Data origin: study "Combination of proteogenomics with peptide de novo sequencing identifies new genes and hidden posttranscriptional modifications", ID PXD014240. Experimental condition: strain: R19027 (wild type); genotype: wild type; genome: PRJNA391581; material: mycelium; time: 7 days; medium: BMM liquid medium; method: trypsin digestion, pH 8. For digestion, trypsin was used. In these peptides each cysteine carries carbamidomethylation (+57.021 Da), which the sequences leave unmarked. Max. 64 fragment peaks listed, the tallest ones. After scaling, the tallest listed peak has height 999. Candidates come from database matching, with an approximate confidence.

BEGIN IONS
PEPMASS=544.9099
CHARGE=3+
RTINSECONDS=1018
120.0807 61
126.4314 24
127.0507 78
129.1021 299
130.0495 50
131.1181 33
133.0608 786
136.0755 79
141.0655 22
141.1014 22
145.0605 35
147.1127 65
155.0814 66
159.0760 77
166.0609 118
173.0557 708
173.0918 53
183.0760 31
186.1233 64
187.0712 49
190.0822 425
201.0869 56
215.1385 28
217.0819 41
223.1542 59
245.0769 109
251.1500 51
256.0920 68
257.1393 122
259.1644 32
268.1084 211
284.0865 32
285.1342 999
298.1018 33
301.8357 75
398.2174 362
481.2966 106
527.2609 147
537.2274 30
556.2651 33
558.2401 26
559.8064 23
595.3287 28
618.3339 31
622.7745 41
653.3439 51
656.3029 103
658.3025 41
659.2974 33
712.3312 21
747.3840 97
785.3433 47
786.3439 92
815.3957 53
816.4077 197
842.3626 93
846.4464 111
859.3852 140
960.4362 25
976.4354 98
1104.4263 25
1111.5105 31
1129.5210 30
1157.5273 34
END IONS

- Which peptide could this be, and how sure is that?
  FHIEEEGKGTDAEGN (99%)

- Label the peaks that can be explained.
  285.1342 [b2], 133.0608 [y1], 173.0557 [y2-NH3], 190.0822 [y2], 398.2174 [b3], 527.2609 [b4], 257.1393 [a2], 656.3029 [b5], 842.3626 [b7], 159.0760 [GT internal], 186.1233 [GK internal], 120.0807 [immonium F], 223.1542 [HI-CO internal], 201.0869 [AE internal], 173.0918 [AE-CO internal], 251.1500 [HI internal], 187.0712 [EG internal], 785.3433 [b6], 217.0819 [TD internal], 183.0760 [AE-H2O internal], 1111.5105 [b10-NH3], 141.0655 [GT-H2O internal]

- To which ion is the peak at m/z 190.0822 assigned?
  The ion observed at m/z 190.0822 is y2. It represents the last 2 residues (GN), charge 1+.

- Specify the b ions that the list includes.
  b2, b3, b4, b5, b6 and b7.

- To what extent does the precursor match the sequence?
  Theoretical m/z 544.9094; mass error +0.9 ppm.

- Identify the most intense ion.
  Assignment for m/z 285.1342: b2, i.e. the first 2 residues (FH), charge 1+.